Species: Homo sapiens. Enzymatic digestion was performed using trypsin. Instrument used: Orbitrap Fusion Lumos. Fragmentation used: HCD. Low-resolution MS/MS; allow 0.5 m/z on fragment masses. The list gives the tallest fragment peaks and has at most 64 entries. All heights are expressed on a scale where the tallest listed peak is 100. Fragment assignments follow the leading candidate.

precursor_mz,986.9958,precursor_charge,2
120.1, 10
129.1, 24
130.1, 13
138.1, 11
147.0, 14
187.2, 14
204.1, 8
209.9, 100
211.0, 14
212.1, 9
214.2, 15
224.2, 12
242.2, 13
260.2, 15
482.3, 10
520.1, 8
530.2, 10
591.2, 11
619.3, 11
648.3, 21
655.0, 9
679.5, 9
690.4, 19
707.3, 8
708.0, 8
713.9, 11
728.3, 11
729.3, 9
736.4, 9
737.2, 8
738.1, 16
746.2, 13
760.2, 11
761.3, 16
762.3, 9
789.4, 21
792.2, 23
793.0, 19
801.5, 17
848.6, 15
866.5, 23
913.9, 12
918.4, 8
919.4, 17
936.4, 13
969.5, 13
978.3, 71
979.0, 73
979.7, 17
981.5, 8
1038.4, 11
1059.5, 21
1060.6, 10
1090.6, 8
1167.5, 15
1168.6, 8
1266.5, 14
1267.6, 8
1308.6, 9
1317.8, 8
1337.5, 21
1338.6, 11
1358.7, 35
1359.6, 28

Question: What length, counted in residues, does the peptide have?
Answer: Residues: 17.

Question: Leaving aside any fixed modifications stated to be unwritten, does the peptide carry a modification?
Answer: No.

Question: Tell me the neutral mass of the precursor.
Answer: 1971.977 Da [(m/z − 1.00728) × 2].

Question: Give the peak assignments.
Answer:
y(1)	147.0
y(2)	260.2
y(5)	648.3
y(8)	981.5
y(9)	1038.4
y(9)++	520.1
y(10)	1167.5
y(11)	1266.5
y(12)	1337.5
b(6)	707.3
y(1)-H2O	129.1
b(5)-NH3	619.3
b(7)-NH3	789.4
b(8)-NH3	918.4
b(12)-NH3	1308.6
a(2)	214.2
b(2) or y(2)-H2O	242.2
b(4)-NH3 or y(8)-H2O++	482.3
y(7) or y(15)++	866.5
b(16)++ or y(16)-H2O++	913.9
parent-H2O++	978.3
imm(F)	120.1
y(10) 13C	1168.6
y(11) 13C	1267.6
y(12) 13C	1338.6

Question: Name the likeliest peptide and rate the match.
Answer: {"QLKEHAVEGDCDFQLLK": 0.99}

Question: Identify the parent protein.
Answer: Alpha-2-HS-glycoprotein (AHSG, P02765), residues 104 to 120.

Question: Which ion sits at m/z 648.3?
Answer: That's y(5) at m/z 648.3, in other words the last 5 residues (FQLLK), charge 1+.